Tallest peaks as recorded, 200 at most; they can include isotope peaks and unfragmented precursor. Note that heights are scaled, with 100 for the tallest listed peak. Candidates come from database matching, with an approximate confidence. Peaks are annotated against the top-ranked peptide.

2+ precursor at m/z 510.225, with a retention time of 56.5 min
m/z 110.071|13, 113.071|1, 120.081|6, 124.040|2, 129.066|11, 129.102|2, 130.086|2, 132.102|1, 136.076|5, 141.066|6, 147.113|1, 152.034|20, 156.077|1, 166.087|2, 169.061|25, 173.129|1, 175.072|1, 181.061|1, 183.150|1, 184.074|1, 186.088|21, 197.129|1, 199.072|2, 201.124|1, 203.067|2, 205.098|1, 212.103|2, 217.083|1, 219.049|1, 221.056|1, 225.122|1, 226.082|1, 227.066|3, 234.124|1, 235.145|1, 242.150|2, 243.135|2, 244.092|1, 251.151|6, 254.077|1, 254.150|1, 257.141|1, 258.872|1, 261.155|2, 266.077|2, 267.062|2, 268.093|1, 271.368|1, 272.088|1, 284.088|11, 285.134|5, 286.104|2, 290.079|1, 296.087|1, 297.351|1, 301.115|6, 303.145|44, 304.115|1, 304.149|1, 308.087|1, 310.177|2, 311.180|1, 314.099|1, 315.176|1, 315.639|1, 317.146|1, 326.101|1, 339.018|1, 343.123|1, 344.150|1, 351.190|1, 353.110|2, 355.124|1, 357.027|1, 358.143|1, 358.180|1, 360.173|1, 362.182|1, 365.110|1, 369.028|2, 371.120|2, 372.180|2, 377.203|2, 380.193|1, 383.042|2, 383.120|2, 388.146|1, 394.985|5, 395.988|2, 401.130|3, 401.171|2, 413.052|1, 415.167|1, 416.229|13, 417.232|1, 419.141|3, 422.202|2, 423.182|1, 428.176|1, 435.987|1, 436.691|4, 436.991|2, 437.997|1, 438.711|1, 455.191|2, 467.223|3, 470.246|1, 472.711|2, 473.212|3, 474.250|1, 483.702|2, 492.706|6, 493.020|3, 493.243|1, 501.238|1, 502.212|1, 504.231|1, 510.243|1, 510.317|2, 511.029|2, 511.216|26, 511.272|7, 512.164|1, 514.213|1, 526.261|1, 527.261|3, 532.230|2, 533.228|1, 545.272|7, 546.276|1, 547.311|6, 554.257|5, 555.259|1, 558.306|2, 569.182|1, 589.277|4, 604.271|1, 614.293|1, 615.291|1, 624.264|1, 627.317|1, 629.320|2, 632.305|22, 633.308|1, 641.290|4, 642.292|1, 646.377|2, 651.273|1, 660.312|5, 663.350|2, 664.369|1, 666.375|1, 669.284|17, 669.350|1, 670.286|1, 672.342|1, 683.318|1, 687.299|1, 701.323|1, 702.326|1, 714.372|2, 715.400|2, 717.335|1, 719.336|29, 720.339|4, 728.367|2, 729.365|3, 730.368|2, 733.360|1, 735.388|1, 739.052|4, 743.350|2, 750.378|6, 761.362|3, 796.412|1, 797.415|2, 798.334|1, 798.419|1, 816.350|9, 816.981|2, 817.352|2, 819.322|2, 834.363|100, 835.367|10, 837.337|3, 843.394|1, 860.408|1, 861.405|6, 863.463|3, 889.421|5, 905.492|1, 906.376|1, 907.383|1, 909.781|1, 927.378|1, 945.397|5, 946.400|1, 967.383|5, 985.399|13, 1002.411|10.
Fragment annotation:
  166.087 y1+
  303.145 y2+
  416.229 y3+
  545.272 y4+
  632.305 y5+
  719.336 y6+
  360.173 y6++
  834.363 y7+
  186.088 b2+
  301.115 b3+
  388.146 b4+
  285.134 y2-H2O+
  527.261 y4-H2O+
  614.293 y5-H2O+
  701.323 y6-H2O+
  816.350 y7-H2O+
  945.397 y8-NH3+
  472.711 y8-H2O++
  169.061 b2-NH3+
  284.088 b3-NH3+
  371.120 b4-NH3+
  837.337 b8-NH3+
  175.072 internal-SS
  199.072 internal-SE-H2O
  203.067 internal-DS
  217.083 internal-SE
  225.122 internal-EI-H2O
  243.135 internal-EI
  244.092 internal-QD
  251.151 internal-IH
  286.104 internal-SSE-H2O
  304.115 internal-SSE
  362.182 internal-EIH-H2O
  380.193 internal-EIH
  419.141 internal-DSSE
  467.223 internal-SEIH
  110.071 imm H
  120.081 imm F
  304.149 y2+ M+1
  417.232 y3+ M+1
  546.276 y4+ M+1
  615.291 y5-H2O+ M+1
  633.308 y5+ M+1
  702.326 y6-H2O+ M+1
  720.339 y6+ M+1
  817.352 y7-H2O+ M+1
  835.367 y7+ M+1
  946.400 y8-NH3+ M+1
Top hit: GQDSSEIHF (high, 99%)
Mods: none; Molecular formula: C43H62N12O17; Bond coverage: 7 of 8

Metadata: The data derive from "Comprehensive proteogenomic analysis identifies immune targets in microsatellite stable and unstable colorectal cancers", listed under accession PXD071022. Sample origin: Homo sapiens. Conditions of this sample: material: primary tumor tissue (colon); clinical group: gastrointestinal stromal tumor; extract: HLA class I peptides (W6/32 immunoprecipitation). No protease digestion was performed before the peptides were measured. Mass spectrometer used: Orbitrap Ascend.